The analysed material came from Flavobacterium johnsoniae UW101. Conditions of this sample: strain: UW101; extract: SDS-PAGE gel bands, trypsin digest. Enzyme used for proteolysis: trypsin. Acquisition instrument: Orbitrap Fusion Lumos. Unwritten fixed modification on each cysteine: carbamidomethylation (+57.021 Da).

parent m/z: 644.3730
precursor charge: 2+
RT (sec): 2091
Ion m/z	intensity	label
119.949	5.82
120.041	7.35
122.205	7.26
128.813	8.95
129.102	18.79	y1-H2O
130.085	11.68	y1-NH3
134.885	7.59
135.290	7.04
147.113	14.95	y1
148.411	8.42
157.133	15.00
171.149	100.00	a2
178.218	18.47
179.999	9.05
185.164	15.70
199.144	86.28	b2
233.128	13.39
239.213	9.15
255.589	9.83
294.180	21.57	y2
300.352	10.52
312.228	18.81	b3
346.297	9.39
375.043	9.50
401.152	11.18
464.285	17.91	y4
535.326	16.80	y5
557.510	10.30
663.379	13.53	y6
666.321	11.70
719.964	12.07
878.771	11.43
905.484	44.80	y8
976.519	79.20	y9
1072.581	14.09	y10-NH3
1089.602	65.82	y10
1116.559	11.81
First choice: VVIANQQAGLFK
Certainty: very high, 99%
Not ruled out: none close
Calculated monoisotopic mass: 1286.7347 Da; Error: -2.5 ppm; Protein's organism: Flavobacterium johnsoniae; Measured neutral mass: 1286.731 Da; Order taken from the database: N5-Q6, G9-L10